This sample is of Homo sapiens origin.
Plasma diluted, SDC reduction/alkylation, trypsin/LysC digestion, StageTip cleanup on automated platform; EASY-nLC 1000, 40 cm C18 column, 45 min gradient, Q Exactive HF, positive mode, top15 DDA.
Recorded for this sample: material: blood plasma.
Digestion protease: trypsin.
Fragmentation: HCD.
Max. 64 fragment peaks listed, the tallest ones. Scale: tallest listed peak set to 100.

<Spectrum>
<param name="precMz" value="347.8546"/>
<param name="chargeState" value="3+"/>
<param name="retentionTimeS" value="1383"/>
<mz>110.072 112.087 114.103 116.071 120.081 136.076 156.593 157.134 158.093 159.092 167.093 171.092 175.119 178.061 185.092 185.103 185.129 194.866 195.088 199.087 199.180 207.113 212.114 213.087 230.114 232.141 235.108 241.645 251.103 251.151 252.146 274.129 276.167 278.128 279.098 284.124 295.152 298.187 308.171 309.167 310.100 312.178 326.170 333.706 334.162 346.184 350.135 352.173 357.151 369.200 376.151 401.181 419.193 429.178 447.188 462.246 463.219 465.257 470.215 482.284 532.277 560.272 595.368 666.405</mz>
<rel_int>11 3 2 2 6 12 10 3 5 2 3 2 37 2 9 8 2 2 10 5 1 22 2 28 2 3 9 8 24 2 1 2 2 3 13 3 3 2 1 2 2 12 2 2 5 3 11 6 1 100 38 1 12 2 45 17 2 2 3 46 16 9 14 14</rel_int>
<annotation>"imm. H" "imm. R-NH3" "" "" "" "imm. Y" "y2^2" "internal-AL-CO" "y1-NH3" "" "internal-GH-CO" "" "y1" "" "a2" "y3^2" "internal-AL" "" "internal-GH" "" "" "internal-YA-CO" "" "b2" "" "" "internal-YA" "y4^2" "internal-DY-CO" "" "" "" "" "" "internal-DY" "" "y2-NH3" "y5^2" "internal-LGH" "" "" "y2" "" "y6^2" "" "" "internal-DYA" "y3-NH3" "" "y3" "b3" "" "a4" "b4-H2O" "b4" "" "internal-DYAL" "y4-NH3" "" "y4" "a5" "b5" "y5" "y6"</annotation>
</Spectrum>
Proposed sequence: PDYALLGHR
P(correct): 99%
Also possible: n/a
Precursor error: +1.6 ppm; Protein match: N-acetylmuramoyl-L-alanine amidase (PGLYRP2, Q96PD5); Position in protein: 515-523; Order not fixed by the main ion series: P1-D2